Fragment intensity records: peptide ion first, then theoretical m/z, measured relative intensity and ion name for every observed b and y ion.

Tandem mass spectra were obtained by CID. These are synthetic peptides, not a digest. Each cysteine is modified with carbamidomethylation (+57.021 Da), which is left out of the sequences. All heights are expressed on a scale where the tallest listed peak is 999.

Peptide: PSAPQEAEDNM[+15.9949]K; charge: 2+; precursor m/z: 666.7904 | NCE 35
256.129	125	b3
294.148	34	y2
353.182	35	b4
362.153	8	y6^2
408.191	201	y3
481.241	52	b5
523.218	192	y4
539.229	729	y9^2
574.748	583	y10^2
610.283	176	b6
618.264	139	y11^2
652.261	190	y5
681.320	46	b7
723.298	236	y6
810.363	156	b8
852.340	141	y7
925.390	281	b9
980.399	48	y8
1039.433	11	b10
1077.452	999	y9
1148.489	165	y10
1186.468	61	b11
1235.521	79	y11

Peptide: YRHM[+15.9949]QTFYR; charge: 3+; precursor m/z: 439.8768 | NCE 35
169.595	1	y2^2
175.119	94	y1
229.119	117	b3^2
243.129	25	y3^2
293.653	51	y4^2
302.637	321	b4^2
320.172	352	b2
338.182	280	y2
357.682	81	y5^2
366.666	654	b5^2
417.190	366	b6^2
431.200	674	y6^2
457.231	795	b3
485.251	752	y3
490.724	207	b7^2
499.729	435	y7^2
572.256	92	b8^2
577.780	119	y8^2
586.298	999	y4
604.266	153	b4
714.357	325	y5
732.325	21	b5
833.372	11	b6
861.392	66	y6
980.441	4	b7
1143.504	1	b8

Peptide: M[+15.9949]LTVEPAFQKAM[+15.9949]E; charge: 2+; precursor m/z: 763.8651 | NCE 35
261.127	86	b2
295.096	39	y2
362.174	62	b3
366.133	34	y3
385.181	3	y6^2
461.243	54	b4
469.226	44	y8^2
494.228	116	y4
533.747	21	y9^2
581.302	15	b10^2
583.282	17	y10^2
590.285	340	b5
616.821	49	b11^2
622.286	114	y5
633.805	41	y11^2
687.338	13	b6
690.339	184	b12^2
690.347	184	y12^2
769.355	16	y6
840.392	23	y7
905.444	84	b8
937.445	999	y8
1033.502	73	b9
1066.487	330	y9
1161.597	52	b10
1165.556	135	y10
1232.634	88	b11
1266.604	129	y11
1379.670	3	b12
1379.688	3	y12

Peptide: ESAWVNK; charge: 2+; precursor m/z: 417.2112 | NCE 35
147.113	70	y1
217.082	36	b2
261.156	550	y2
273.655	28	y4^2
288.119	539	b3
309.174	58	y5^2
360.224	999	y3
474.198	46	b4
546.303	172	y4
573.267	24	b5
617.341	54	y5
687.310	34	b6
704.373	13	y6

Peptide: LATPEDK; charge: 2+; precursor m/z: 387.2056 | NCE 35
147.113	159	y1
185.128	335	b2
262.140	82	y2
286.176	483	b3
295.145	131	y5^2
330.664	133	y6^2
383.229	3	b4
391.182	16	y3
488.235	359	y4
512.271	91	b5
589.283	999	y5
627.298	69	b6
660.320	92	y6

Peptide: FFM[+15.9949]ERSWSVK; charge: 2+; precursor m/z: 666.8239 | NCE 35
246.181	157	y2
295.144	125	b2
333.213	163	y3
364.165	93	b5^2
381.716	42	y6^2
442.180	59	b3
446.238	115	y7^2
500.721	170	b7^2
519.293	407	y4
519.755	407	y8^2
544.237	165	b8^2
571.222	237	b4
593.290	350	y9^2
593.771	350	b9^2
606.325	322	y5
727.323	181	b5
762.426	312	y6
814.355	139	b6
891.468	196	y7
1000.435	286	b7
1038.504	172	y8
1087.467	376	b8
1185.572	70	y9
1186.535	999	b9

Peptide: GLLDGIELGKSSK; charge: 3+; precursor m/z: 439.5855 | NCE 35
147.113	1	y1
171.113	61	b2
225.140	1	y4^2
234.145	1	y2
253.650	1	y5^2
284.197	25	b3
310.192	3	y6^2
321.177	1	y3
374.714	2	y7^2
399.224	13	b4
431.256	12	y8^2
449.272	1	y4
456.245	2	b5
459.766	57	y9^2
498.790	1	b10^2
506.293	1	y5
517.280	227	y10^2
542.306	1	b11^2
569.329	2	b6
573.822	999	y11^2
619.377	2	y6
630.364	1	y12^2
698.372	1	b7
748.420	1	y7

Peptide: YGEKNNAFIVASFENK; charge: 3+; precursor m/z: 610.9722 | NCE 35
221.092	17	b2
261.156	51	y2
269.137	11	y4^2
348.172	21	y6^2
350.135	12	b3
353.661	8	b6^2
389.180	107	b7^2
390.198	114	y3
397.706	92	y7^2
454.248	258	y8^2
462.714	461	b8^2
478.230	45	b4
519.256	999	b9^2
527.782	75	y9^2
537.267	228	y4
563.301	56	y10^2
568.790	663	b10^2
592.273	104	b5
604.309	140	b11^2
620.322	77	y11^2
624.299	489	y5
647.825	262	b12^2
677.344	60	y12^2
695.336	636	y6
706.315	49	b6
721.359	111	b13^2
741.391	18	y13^2
777.353	282	b7
785.880	227	b14^2
794.404	880	y7
834.423	54	y15^2
842.902	193	b15^2
907.488	234	y8
924.421	220	b8
1037.505	120	b9
1054.557	53	y9
1125.594	4	y10
1136.573	8	b10
1239.637	1	y11
1353.680	1	y12